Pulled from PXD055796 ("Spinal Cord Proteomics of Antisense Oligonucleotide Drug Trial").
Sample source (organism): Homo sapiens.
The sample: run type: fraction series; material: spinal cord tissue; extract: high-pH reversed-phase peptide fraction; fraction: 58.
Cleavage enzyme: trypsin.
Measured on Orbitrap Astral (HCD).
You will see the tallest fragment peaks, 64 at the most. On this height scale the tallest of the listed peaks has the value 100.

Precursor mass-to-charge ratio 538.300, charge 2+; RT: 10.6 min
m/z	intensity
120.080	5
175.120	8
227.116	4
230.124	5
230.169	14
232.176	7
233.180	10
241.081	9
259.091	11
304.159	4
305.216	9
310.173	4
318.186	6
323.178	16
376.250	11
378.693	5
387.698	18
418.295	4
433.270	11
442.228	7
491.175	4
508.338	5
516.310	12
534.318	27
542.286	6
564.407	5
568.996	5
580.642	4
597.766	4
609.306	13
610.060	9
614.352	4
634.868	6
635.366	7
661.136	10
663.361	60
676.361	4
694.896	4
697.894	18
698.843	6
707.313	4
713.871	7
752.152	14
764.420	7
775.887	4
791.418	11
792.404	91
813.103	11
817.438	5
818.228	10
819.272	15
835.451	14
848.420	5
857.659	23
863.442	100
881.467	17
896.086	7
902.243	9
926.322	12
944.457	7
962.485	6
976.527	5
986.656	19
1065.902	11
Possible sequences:
1) (+304.21)-AGTEPSLP | 85%
Chemical formula: C41[13C]7H79N9[15N]2O16
Matched intensity: 16%
Backbone bonds with an ion: 4 of 7
Species: Homo sapiens
Neutral mass: 1074.585 Da
Termini: one end was not made by the enzyme
Residues whose order the peaks leave open: P5-P8
Peaks accounted for:
b1	376.25
b2	433.27
b3	534.32
b4	663.36
b3-H2O	516.31
a4	635.37